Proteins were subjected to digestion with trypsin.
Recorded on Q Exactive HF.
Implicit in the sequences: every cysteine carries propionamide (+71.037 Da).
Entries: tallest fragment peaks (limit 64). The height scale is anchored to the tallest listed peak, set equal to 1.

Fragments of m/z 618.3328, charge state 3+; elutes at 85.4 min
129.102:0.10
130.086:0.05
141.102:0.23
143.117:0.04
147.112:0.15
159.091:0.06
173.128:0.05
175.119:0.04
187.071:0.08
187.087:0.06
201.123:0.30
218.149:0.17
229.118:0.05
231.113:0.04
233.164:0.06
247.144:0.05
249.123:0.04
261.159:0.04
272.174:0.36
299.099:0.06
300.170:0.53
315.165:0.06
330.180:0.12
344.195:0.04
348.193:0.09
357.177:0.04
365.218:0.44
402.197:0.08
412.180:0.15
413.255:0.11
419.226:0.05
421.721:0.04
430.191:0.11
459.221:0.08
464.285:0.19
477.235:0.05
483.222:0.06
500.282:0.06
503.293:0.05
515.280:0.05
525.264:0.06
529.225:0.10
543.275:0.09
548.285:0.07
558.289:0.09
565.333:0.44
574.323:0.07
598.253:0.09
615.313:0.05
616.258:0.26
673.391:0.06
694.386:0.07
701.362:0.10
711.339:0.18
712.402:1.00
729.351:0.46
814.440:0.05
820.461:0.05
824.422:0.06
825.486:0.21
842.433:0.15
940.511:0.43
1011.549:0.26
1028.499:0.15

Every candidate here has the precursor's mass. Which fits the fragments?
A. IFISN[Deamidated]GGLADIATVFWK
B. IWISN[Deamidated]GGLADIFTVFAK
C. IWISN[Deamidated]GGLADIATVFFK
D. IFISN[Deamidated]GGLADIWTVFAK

B

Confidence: near certain
Peak identities: [(147.112, "y1+"), (218.149, "y2+"), (365.218, "y3+"), (464.285, "y4+"), (565.333, "y5+"), (712.402, "y6+"), (825.486, "y7+"), (940.511, "y8+"), (1011.549, "y9+"), (300.170, "b2+"), (413.255, "b3+"), (500.282, "b4+"), (615.313, "b5+"), (729.351, "b7+"), (842.433, "b8+"), (1028.499, "b10+"), (129.102, "y1-H2O+"), (130.086, "y1-NH3+"), (201.123, "y2-NH3+"), (348.193, "y3-NH3+"), (694.386, "y6-H2O+"), (711.339, "b7-H2O+"), (824.422, "b8-H2O+"), (272.174, "a2+"), (701.362, "a7+"), (814.440, "a8+"), (187.071, "internal AD"), (229.118, "internal DI"), (231.113, "internal FT-H2O"), (233.164, "internal IF-CO"), (247.144, "internal VF"), (249.123, "internal FT"), (261.159, "internal IF"), (357.177, "internal GLAD"), (419.226, "internal TVFA"), (477.235, "internal DIFT"), (159.091, "imm W")]